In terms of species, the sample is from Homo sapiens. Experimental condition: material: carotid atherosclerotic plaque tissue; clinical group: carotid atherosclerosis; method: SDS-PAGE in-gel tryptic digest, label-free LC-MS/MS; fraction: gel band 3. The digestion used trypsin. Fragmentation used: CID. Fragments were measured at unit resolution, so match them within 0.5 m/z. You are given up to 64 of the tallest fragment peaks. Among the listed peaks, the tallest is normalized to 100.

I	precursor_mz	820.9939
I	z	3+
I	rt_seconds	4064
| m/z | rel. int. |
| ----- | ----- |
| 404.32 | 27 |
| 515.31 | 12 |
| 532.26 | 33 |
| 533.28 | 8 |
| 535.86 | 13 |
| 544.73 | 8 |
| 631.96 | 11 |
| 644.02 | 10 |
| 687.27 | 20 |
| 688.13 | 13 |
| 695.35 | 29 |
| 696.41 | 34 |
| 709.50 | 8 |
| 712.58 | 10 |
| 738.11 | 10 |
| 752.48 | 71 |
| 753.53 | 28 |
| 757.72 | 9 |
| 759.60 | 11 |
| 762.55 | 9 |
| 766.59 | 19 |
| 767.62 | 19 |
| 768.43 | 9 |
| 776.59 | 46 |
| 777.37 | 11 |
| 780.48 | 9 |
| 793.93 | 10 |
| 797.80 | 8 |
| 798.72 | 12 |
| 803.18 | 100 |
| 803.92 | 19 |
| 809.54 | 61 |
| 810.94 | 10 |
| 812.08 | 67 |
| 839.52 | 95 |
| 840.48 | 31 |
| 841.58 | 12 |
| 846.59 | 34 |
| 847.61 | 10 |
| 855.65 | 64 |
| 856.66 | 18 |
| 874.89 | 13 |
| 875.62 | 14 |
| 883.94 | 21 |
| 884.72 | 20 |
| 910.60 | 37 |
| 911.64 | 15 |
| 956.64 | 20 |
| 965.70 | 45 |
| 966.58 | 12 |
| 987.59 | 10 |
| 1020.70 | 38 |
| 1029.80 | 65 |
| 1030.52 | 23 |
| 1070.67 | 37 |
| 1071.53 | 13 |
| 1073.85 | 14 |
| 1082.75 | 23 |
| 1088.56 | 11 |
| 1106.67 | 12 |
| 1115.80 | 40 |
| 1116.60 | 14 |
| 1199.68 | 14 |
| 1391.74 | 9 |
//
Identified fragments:
404.32  y4
532.26  y5
695.35  y6
752.48  y7
839.52  y8
910.60  y9
1070.67  y10
1199.68  y11
738.11  y13²⁺
1082.75  y20²⁺
709.50  b7
987.59  b9
1088.56  b10
631.96  b11²⁺
1391.74  b12
696.41  b12²⁺
776.59  b13²⁺
812.08  b14²⁺
855.65  b15²⁺
883.94  b16²⁺
965.70  b17²⁺
1029.80  b18²⁺
1115.80  b20²⁺
515.31  y5-NH3
767.62  b13-H2O²⁺
803.18  b14-H2O²⁺
846.59  b15-H2O²⁺
956.64  b17-H2O²⁺
1020.70  b18-H2O²⁺
1106.67  b20-H2O²⁺
535.86  y10²⁺ or b10-H2O²⁺
687.27  y12²⁺ or b12-H2O²⁺
533.28  y5 13C
753.53  y7 13C
840.48  y8 13C
911.64  y9 13C
1071.53  y10 13C
Peptide: C[Carbamidomethyl]HPGTGVDYTC[Propionamide]EC[Carbamidomethyl]ASGYQGDGR
Est. probability: 90%
Modified residues: carbamidomethylation on C1, propionamide on C11 and carbamidomethylation on C13
Calculated mass: 2459.9529 Da
Precursor error: +2.8 ppm
Matched intensity: 75%
Bonds covered: 13 of 21
Protein: Nidogen-2 (NID2, Q14112)
Observed mass: 2459.960 Da